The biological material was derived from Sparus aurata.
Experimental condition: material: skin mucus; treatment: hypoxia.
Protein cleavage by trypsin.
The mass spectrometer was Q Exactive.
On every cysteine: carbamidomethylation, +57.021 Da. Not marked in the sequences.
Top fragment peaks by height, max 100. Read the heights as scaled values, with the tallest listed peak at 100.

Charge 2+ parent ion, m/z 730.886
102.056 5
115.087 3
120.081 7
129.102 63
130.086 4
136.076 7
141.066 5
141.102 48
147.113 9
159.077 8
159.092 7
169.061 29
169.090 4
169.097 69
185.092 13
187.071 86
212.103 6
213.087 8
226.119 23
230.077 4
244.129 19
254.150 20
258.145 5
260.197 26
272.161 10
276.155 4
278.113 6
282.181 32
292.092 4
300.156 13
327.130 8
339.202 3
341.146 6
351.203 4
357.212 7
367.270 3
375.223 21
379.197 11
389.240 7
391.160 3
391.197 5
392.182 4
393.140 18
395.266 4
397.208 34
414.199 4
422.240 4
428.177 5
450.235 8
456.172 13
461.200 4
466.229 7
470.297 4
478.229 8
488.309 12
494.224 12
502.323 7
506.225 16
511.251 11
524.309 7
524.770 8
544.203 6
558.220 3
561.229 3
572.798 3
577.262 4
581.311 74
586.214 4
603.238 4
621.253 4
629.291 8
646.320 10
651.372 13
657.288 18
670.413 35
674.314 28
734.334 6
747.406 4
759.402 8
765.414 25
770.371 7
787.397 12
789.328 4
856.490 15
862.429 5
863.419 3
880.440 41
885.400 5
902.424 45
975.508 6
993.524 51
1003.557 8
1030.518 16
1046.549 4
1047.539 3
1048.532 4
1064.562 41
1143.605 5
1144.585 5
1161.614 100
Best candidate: EGIPALDNYLDKL - 99%
Mods: none
Molecular formula: C66H105N15O22
Explained intensity: 64%
Cleavages seen: 10 of 12
Assignments: 1161.614 (y(10)), 187.071 (b(2)), 581.311 (y(10)²⁺), 169.097 (int PA), 993.524 (y(8)), 141.102 (int PA-CO), 880.440 (y(7)), 1064.562 (y(9)), 397.208 (b(4)), 282.181 (int IPA), 169.061 (b(2)-H2O), 674.314 (int PALDNY), 260.197 (y(2)), 765.414 (y(6)), 375.223 (y(3)), 244.129 (int DK), 393.140 (int DNY), 506.225 (int LDNY), 651.372 (y(5)), 300.156 (b(3)), 488.309 (y(4)), 379.197 (b(4)-H2O), 511.251 (int PALDN), 272.161 (a(3)), 159.077 (a(2)), 450.235 (b(5)-H2O), 357.212 (y(3)-H2O), 136.076 (imm Y), 975.508 (y(8)-H2O), 278.113 (int NY), 102.056 (a(1)), 1144.585 (y(10)-NH3), 391.197 (int NYL), 1143.605 (y(10)-H2O), 862.429 (y(7)-H2O), 395.266 (int IPAL), 747.406 (y(6)-H2O), 1046.549 (y(9)-H2O), 414.199 (int ALDN), 230.077 (int DN), 392.182 (int YLD), 470.297 (y(4)-H2O), 863.419 (y(7)-NH3), 1047.539 (y(9)-NH3), 339.202 (int GIPA), 572.798 (y(10)-NH3²⁺)